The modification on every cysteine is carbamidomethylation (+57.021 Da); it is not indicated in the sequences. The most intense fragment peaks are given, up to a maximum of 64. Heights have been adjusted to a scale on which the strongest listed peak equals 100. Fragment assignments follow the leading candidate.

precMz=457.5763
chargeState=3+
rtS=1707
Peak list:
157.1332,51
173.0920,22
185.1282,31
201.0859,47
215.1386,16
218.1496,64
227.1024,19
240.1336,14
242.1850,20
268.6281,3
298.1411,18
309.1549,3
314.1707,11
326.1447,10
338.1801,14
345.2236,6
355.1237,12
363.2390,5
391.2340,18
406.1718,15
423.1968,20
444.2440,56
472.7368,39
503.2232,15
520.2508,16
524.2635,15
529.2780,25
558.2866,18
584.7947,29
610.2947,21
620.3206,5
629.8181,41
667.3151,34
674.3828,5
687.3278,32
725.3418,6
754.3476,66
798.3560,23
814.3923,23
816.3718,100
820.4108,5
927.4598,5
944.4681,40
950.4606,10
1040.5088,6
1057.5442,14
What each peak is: 218.1496 -> y2 +AK | 444.2440 -> y4 +PE | 558.2866 -> y5 +N | 687.3278 -> y6 +E | 816.3718 -> y7 +E | 944.4681 -> y8 +K | 472.7368 -> y8++ | 1057.5442 -> y9 +L | 529.2780 -> y9++ | 185.1282 -> b2 +IA | 314.1707 -> b3 +E | 798.3560 -> y7-H2O | 584.7947 -> y10-H2O++ | 157.1332 -> a2 | 173.0920 -> AE-CO internal | 201.0859 -> AE internal | 227.1024 -> PE internal | 242.1850 -> LK internal | 298.1411 -> PEA internal
Sequence: IAELKEENPEAK (prob. 99%)
PTMs: none | Elemental formula: C59H99N15O22 | Precursor error: -1.3 ppm | Explained intensity: 62% | Taxon: Salmo salar | Measured neutral mass: 1369.707 Da | Residues the ladder does not order: I1-A2, P9-E10, A11-K12

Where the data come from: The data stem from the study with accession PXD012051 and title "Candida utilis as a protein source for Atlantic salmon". Species sampled: Salmo salar. Sample details: material: blood plasma. The digest was prepared with trypsin. The mass spectrometer was Q Exactive.